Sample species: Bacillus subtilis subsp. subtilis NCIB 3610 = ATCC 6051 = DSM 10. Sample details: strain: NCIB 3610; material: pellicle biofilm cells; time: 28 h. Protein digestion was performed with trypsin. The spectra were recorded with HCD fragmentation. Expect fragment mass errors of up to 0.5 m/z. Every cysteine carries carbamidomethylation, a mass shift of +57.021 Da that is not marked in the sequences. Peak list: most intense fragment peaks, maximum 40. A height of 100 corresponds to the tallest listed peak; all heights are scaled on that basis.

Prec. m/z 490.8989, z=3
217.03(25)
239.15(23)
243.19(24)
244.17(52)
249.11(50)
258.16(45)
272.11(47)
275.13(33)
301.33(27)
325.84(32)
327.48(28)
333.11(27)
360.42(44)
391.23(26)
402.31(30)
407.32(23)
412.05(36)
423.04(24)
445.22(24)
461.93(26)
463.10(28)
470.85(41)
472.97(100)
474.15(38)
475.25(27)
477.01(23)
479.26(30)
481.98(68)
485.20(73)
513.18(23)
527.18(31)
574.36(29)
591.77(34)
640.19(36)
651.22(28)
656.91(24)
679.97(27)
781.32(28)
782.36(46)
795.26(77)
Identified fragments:
ion	m/z
y2 +QK	275.13
y3 +H	412.05
y4 +D	527.18
y5 +L	640.19
y7^2 +HY	470.85
y9^2 +LE	591.77
b7^2	472.97
b4-H2O	513.18
b6-H2O^2	407.32
y6^2 or b3	402.31
prec-H2O^3	485.20
Match: QCLEHYLDHQK
ID confidence: near certain
Modified residues: only the fixed ones
Formula: C63H95N19O20S
Backbone bonds with an ion: 6 of 10
Protein match: DNA gyrase subunit A (gyrA, P05653)
Organism: Bacillus subtilis
Order not shown by the fragments: Q1-C2, L3-E4, H5-Y6, Q10-K11